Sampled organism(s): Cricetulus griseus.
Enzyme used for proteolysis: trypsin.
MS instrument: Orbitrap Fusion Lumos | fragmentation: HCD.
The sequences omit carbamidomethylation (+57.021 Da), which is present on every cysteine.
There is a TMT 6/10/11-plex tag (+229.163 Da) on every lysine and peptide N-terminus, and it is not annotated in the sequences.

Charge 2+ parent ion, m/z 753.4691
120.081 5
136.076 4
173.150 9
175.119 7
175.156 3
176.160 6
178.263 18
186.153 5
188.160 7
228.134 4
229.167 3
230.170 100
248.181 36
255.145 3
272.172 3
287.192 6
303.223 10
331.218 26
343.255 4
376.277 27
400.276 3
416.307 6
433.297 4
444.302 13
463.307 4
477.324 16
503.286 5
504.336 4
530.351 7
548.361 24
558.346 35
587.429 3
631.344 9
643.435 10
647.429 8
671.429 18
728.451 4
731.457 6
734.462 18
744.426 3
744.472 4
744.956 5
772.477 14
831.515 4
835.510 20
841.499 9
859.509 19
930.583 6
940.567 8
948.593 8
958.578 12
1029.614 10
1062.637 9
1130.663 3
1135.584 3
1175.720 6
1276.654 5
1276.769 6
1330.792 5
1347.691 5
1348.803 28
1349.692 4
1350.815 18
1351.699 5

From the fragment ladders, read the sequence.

The precursor at m/z 753.4691, charge 2+, has a neutral mass of 1504.924 Da.

The y ions, taken from the C-terminus, build up from water plus a proton (19.018):
y1 376.277: +357.259 = K(+229.16)
y2 477.324: +101.047 = T
y3 548.361: +71.037 = A
y4 647.429: +99.068 = V
y5 734.462: +87.033 = S
y6 835.510: +101.048 = T
y7 948.593: +113.083 = L/I
y8 1062.637: +114.044 = N
y9 1175.720: +113.083 = L/I
MH+ - last y ion: 330.21 = T with the terminal +229.16

Beginning at a proton (1.007), read the b ions from the N-terminus:
b1 331.218: +330.211 = T with the terminal +229.16
b2 444.302: +113.084 = L/I
b3 558.346: +114.044 = N
b4 671.429: +113.083 = L/I
b5 772.477: +101.048 = T
b6 859.509: +87.032 = S
b7 958.578: +99.069 = V
b8 1029.614: +71.036 = A
b9 1130.663: +101.049 = T
Subtracting water and the last b ion from MH+: 357.26 = K(+229.16)

The sequence assigned to this spectrum is TLNLTSVATK, and its computed mass is 1504.923 Da. The steps do not tell L from I, so the letters chosen there are not shown by the ladders.

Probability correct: 0.99
Ions assigned:
internal-LN	228.134
intact tag	230.170
a1	303.223
b1	331.218
y1	376.277
a2	416.307
b2	444.302
y2	477.324
a3	530.351
y3	548.361
b3	558.346
a4	643.435
y4	647.429
b4	671.429
y5	734.462
precursor-NH3(2+)	744.956
b5	772.477
a6	831.515
y6	835.510
b6-H2O	841.499
b6	859.509
y7-H2O	930.583
b7-H2O	940.567
y7	948.593
b7	958.578
b8	1029.614
y8	1062.637
b9	1130.663
y9	1175.720